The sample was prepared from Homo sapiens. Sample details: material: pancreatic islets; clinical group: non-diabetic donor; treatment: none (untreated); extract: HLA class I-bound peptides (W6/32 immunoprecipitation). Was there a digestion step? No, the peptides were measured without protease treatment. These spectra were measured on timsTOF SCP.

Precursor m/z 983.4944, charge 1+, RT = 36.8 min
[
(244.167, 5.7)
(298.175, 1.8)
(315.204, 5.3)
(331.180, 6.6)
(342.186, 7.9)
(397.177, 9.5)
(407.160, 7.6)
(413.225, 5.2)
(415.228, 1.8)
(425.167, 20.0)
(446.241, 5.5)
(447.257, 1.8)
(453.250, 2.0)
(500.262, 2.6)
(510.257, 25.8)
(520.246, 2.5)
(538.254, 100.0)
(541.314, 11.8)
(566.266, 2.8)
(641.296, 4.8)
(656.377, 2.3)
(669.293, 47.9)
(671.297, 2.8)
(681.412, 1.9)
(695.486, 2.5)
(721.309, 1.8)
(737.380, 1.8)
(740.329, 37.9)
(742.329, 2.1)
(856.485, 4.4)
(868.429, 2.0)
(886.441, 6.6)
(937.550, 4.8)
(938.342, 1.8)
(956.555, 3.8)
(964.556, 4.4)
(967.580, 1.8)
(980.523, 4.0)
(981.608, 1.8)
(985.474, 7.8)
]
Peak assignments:
- y2 +KP, 244.17
- y3 +A, 315.20
- y4 +M, 446.24
- y6 +PI, 656.38
- b4, 425.17
- b5 +I, 538.25
- b6 +M, 669.29
- b7 +A, 740.33
- b8 +K, 868.43
- b4-H2O, 407.16
- b5-H2O, 520.25
- a4, 397.18
- a5, 510.26
- a6, 641.30
- internal SPI, 298.18
- internal MAK, 331.18
- internal PIM, 342.19
- internal PIMA, 413.23
- internal PIMAK, 541.31
Putative peptide: [Gln->pyro-Glu]-QESPIMAKP
Match confidence: almost certain, 99%
Elemental formula: C43H70N10O14S
Precursor mass error: +7.9 ppm
Explained intensity: 83%
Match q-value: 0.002
Organism: Homo sapiens
Observed mass: 982.487 Da